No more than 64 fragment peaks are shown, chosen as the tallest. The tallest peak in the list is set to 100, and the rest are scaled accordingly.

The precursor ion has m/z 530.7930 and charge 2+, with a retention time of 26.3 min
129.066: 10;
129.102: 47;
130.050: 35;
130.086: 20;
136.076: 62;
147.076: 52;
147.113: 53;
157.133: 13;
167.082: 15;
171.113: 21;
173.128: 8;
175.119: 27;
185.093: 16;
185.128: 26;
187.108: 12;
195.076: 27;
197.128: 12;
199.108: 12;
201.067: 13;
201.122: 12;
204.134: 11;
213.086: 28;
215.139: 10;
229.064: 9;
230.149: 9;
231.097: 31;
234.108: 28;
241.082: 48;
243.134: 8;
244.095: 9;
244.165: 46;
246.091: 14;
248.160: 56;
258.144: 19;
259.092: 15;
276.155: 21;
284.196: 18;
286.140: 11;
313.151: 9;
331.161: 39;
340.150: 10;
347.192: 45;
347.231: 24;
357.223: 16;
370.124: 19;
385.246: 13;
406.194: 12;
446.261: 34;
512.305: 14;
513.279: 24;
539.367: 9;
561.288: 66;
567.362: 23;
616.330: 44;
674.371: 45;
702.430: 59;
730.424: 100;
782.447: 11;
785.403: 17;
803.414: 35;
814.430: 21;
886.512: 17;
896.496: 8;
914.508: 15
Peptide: VTRPLYPSQ
Estimated confidence: 99%
Chemical formula: C48H77N13O14
Calculated mass: 1059.5713 Da
Mass error: +0.1 ppm
Intensity explained: 31%
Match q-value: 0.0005
Neutral mass: 1059.571 Da
Matched peaks: 147.076 -> y(1) | 234.108 -> y(2) | 331.161 -> y(3) | 201.122 -> b(2) | 357.223 -> b(3) | 567.362 -> b(5) | 730.424 -> b(6) | 914.508 -> b(8) | 129.066 -> y(1)-18 | 130.050 -> y(1)-17 | 313.151 -> y(3)-18 | 896.496 -> b(8)-18 | 173.128 -> a(2) | 539.367 -> a(5) | 702.430 -> a(6) | 886.512 -> a(8) | 136.076 -> Imm-Y

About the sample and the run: Conditions of this sample: organism: Metallosphaera javensis and Candidatus Micrarchaeota ARM-1; material: whole cells; treatment: co-culture with symbiont ARM-1. Proteins were cut into peptides with trypsin. Note that the data were acquired on Orbitrap Exploris 480 with HCD fragmentation.